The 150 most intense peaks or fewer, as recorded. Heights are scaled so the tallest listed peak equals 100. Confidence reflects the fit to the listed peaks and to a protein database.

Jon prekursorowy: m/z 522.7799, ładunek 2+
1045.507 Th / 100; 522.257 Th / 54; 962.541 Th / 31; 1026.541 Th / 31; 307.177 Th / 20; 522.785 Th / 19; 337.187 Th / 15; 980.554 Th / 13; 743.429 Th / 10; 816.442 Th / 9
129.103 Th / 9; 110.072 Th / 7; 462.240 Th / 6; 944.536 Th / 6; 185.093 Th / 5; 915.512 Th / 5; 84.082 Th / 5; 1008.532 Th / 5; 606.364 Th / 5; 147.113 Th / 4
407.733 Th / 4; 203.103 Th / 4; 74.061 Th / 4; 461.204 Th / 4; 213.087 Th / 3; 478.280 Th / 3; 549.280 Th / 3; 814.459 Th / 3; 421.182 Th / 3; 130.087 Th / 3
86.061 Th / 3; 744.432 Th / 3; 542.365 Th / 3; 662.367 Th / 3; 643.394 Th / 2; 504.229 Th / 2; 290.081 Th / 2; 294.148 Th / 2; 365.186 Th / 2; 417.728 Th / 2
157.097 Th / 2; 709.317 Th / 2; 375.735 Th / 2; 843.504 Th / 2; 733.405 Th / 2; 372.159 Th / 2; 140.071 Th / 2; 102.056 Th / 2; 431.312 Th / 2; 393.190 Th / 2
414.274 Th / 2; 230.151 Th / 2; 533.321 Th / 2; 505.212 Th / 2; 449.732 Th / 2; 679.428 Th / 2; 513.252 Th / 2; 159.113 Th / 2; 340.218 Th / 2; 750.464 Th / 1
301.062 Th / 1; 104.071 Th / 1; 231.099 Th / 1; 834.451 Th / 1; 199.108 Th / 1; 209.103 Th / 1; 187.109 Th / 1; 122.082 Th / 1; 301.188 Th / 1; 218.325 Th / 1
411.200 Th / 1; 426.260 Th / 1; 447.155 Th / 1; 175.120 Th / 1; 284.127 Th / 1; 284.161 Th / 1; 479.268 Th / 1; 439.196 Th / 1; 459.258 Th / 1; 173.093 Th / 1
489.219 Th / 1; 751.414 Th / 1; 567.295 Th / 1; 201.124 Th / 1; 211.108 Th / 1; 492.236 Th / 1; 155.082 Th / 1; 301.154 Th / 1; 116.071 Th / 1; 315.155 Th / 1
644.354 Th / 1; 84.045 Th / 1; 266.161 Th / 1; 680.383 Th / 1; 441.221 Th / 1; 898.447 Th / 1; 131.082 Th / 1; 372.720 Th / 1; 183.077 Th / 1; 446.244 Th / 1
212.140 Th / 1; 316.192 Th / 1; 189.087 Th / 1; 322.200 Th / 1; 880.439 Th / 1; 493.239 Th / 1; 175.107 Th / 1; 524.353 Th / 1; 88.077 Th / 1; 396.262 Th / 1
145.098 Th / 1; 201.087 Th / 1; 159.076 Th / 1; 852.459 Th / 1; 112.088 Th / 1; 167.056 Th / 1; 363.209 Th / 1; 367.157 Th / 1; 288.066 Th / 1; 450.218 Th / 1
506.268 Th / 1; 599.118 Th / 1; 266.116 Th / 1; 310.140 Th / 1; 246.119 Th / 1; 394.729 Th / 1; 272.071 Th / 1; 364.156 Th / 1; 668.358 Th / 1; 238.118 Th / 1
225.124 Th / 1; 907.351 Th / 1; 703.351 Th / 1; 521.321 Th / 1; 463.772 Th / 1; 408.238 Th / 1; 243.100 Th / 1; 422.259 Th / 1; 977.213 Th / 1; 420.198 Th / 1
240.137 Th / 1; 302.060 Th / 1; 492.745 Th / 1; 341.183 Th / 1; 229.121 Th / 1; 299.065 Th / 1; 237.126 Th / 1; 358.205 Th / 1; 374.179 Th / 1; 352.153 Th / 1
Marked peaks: y1 +K 147.113 | y2 +M[Oxidation] 294.148 | y3 +A 365.186 | y4 +L 478.280 | y5 +K 606.364 | y6 +H 743.429 | y7 +A 814.459 | y7++ 407.733 | y8 +T 915.512 | b2 +ET 231.099 | b4 +AH 439.196 | b5 +K 567.295 | b6 +L 680.383 | b7 +A 751.414 | b8 +M[Oxidation] 898.447 | b8++ 449.732 | y1-H2O 129.103 | y1-NH3 130.087 | y2-CH4SO 230.151 | y3-CH4SO 301.188 | y4-CH4SO 414.274 | y5-CH4SO 542.365 | y6-CH4SO 679.428 | y7-CH4SO 750.464 | y7-CH4SO++ 375.735 | b2-H2O 213.087 | b3-H2O 284.127 | b4-H2O 421.182 | b5-H2O 549.280 | b6-H2O 662.367 | b7-H2O 733.405 | b8-CH4SO 834.451 | b8-H2O 880.439 | b8-NH3++ 441.221 | a1 102.056 | a2 203.103 | a4 411.200 | parent++ 522.785 | Imm-T 74.061 | Imm-E-H2O 84.045 | Imm-K-NH3 84.082 | Imm-H 110.072 | y7++ isotope 408.238 | y6 isotope 744.432
Peptide candidates:
1. ETAHKLAM[Oxidation]K (0.99)
Modified residues: oxidation on M8
Elemental formula: C44H77N13O14S
Calculated mass: 1043.5434 Da
Precursor error: +1.8 ppm
Explained intensity: 26%
Bond coverage: 8 of 8
Residues whose order the peaks leave open: none

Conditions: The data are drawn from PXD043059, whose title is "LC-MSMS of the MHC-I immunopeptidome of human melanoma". The sample derives from Homo sapiens. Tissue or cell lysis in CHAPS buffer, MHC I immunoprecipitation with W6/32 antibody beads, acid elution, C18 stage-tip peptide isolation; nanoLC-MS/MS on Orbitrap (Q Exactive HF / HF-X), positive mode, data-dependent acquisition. Experimental condition: extract: MHC class I immunoprecipitated peptides. Digestion enzyme: none used.